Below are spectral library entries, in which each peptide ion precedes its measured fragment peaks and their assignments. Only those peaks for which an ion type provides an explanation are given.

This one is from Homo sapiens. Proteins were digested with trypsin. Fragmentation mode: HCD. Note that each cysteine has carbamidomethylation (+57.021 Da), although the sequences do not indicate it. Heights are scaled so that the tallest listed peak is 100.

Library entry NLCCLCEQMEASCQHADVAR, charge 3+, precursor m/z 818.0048
- 110.072 7 "imm(H)"
- 133.043 55 "imm(C(cam))"
- 175.119 32 "y1+"
- 200.140 100 "a2+"
- 228.135 35 "b2+"
- 246.128 7 "internal LC-CO"
- 246.156 16 "y2+"
- 274.123 16 "internal LC"
- 290.081 4 "internal CE"
- 321.069 24 "internal CC"
- 345.225 27 "y3+"
- 371.138 6 "b3-NH3+"
- 388.166 27 "b3+"
- 418.137 14 "internal CEQ"
- 434.154 22 "internal LCC"
- 460.253 19 "y4+"
- 531.289 24 "y5+"
- 668.350 31 "y6+"
- 796.408 11 "y7+"
- 956.439 16 "y8+"
- 1043.467 37 "y9+"
- 1112.940 14 "y18++"
- 1114.501 29 "y10+"
- 1243.560 26 "y11+"
- 1374.597 17 "y12+"
Chance of being right: 99%